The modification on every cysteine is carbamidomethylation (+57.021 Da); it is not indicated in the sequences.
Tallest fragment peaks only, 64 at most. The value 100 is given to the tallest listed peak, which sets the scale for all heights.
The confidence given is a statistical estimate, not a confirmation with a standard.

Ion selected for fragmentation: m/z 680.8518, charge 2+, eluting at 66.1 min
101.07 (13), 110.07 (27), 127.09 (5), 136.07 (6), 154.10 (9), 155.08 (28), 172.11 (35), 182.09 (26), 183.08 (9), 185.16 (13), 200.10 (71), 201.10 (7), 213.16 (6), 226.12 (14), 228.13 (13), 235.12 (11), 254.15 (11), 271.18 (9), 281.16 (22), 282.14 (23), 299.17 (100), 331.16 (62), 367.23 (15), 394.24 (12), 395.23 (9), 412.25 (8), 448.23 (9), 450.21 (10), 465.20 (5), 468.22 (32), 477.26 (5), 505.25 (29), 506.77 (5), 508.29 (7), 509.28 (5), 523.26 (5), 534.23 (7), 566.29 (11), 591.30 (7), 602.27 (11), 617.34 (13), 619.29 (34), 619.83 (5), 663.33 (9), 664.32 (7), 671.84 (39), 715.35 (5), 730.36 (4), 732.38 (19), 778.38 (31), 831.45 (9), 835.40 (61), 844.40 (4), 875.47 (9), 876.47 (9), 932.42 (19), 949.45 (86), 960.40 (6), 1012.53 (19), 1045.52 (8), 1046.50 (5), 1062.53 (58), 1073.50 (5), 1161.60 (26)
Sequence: QAVINGPNVHPGAS (prob. 0.99)
PTMs: none; Elemental formula: C58H93N19O19; Precursor mass error: -0.3 ppm; Matched intensity: 80%; Cleavages seen: 7 of 13; Taxon: Homo sapiens; Observed mass: 1359.689 Da; Stretches of unproven order: Q1-A2, P7-V9, P11-S14
Fragment annotation:
101.07 13 a1
110.07 27 imm. H
127.09 5 int(GP-CO)
136.07 6 ?
154.10 9 ?
155.08 28 int(GP)
172.11 35 a2
182.09 26 b2-H2O
183.08 9 b2-NH3
185.16 13 int(VI-CO)
200.10 71 b2
201.10 7 b2 isotope
213.16 6 int(VI)
226.12 14 int(PGA)
228.13 13 int(IN)
235.12 11 int(HP)
254.15 11 ?
271.18 9 a3
281.16 22 b3-H2O
282.14 23 b3-NH3
299.17 100 b3
331.16 62 y4
367.23 15 ?
394.24 12 b4-H2O
395.23 9 b4-NH3
412.25 8 b4
448.23 9 int(PNVH)
450.21 10 y5-H2O
465.20 5 ?
468.22 32 y5
477.26 5 ?
505.25 29 ?
506.77 5 b10-H2O++
508.29 7 b5-H2O
509.28 5 ?
523.26 5 y11-NH3++
534.23 7 ?
566.29 11 b6-NH3
591.30 7 ?
602.27 11 ?
617.34 13 ?
619.29 34 ?
619.83 5 ?
663.33 9 ?
664.32 7 ?
671.84 39 prec-H2O++
715.35 5 ?
730.36 4 ?
732.38 19 ?
778.38 31 y8
831.45 9 ?
835.40 61 y9
844.40 4 ?
875.47 9 b9-H2O
876.47 9 b9-H2O isotope
932.42 19 y10-NH3
949.45 86 y10
960.40 6 ?
1012.53 19 b10-H2O
1045.52 8 ?
1046.50 5 ?
1062.53 58 y11
1073.50 5 ?
1161.60 26 y12

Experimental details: The sample was taken from Homo sapiens. Sample details: material: cultured cells; method: SILAC triplex (light, medium, heavy), Q Exactive HCD DDA; mixed cell types: embryonic stem cells, embryonic stem cell-derived MSC, bone marrow-derived MSC; extract: chromatin-bound protein fraction; fraction: 8. The fragmentation method was HCD.